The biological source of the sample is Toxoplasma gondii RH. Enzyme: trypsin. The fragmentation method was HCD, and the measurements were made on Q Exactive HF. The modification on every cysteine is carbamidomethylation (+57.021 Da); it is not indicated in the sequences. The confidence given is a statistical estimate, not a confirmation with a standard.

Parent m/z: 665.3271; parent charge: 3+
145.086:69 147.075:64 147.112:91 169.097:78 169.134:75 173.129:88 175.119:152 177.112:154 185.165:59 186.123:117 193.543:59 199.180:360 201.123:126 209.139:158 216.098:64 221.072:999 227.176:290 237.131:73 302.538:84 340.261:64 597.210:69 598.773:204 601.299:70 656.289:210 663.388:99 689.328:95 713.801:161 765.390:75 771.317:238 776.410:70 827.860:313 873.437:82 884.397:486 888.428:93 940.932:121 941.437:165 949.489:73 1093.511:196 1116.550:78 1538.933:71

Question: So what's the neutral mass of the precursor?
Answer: Using (m/z − 1.00728) × 3, the mass is 1992.959 Da.

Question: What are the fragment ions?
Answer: [(175.119, "y1"), (199.180, "a2"), (227.176, "b2"), (340.261, "b3"), (598.773, "y9++"), (656.289, "y10++"), (713.801, "y11++"), (771.317, "y12++"), (827.860, "y13++"), (884.397, "y14++"), (940.932, "y15++"), (941.437, "y15++ 13C")]

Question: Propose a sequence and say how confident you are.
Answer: {"ILLLDDDRANCVNFCR": "99%"}